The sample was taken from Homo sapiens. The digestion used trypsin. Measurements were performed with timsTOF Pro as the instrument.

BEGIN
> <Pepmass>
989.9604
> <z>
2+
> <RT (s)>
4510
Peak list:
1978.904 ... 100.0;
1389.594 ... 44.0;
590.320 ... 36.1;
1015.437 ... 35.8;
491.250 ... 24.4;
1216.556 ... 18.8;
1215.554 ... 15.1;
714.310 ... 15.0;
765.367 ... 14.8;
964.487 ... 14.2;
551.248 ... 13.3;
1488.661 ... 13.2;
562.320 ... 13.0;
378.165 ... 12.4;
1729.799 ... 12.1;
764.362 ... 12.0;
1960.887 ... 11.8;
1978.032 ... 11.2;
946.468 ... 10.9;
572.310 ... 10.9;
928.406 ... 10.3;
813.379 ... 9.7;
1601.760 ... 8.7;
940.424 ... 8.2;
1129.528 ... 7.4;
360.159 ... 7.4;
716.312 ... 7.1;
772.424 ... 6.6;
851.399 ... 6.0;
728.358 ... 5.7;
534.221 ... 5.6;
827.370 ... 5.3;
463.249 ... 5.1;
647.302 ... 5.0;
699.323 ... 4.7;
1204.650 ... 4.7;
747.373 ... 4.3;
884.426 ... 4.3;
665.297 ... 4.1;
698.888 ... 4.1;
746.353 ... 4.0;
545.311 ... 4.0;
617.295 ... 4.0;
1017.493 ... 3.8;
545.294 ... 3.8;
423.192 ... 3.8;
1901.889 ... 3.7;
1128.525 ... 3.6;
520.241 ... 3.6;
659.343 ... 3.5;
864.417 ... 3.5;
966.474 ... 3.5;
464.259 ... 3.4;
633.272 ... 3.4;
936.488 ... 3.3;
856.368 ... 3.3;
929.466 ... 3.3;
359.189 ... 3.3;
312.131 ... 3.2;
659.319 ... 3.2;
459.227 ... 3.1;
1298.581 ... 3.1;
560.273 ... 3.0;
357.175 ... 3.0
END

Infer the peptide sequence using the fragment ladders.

The precursor is at m/z 989.9604, its charge is 2+, and its neutral mass is 1977.906 Da.

y ladder from the C-terminus, baseline water + proton = 19.018:
y 423.192: +404.174 = a stretch of undetermined residues
y 551.248: +128.056 = Q
y 714.310: +163.062 = Y
y 813.379: +99.069 = V
y 928.406: +115.027 = D
y 1015.437: +87.031 = S
y 1128.525: +113.088 = L/I
y 1215.554: +87.029 = S
y 1389.594: +174.040 = C(+71.04)
y 1488.661: +99.067 = V
y 1601.760: +113.099 = L/I
The whole peptide (MH+) lies 377.15 above the last y ion, matching a stretch of undetermined residues

The b-ion series, read from the N-terminus, with a start of 1.007 (one proton):
b 378.165: +377.158 = a stretch of undetermined residues
b 491.250: +113.085 = L/I
b 590.320: +99.070 = V
b 764.362: +174.042 = C(+71.04)
b 851.399: +87.037 = S
b 964.487: +113.088 = L/I

Sequence with mass gaps: <gap 377.158>LVC[+71.0371]SLSDVYQ<gap 404.174>. Leu and Ile weigh the same, so both are written L.

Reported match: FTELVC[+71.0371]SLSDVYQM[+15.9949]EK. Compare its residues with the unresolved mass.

FTE weighs 377.159, for the gap of 377.158.
M[+15.9949]EK weighs 404.173, for the gap of 404.174.
Calculated mass 1977.906 Da; observed 1977.906 Da.

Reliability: very strong, 99%
Interpreted peaks:
359.189 → y3-CH4SO
360.159 → b3-H2O
378.165 → b3
423.192 → y3
491.250 → b4
534.221 → y4-NH3
551.248 → y4
562.320 → a5
572.310 → b5-H2O
590.320 → b5
714.310 → y5
746.353 → b6-H2O
764.362 → b6
813.379 → y6
851.399 → b7
928.406 → y7
936.488 → a8
946.468 → b8-H2O
964.487 → b8
1015.437 → y8
1128.525 → y9
1215.554 → y10
1216.556 → y10 13C
1389.594 → y11
1488.661 → y12
1601.760 → y13
1978.904 → prec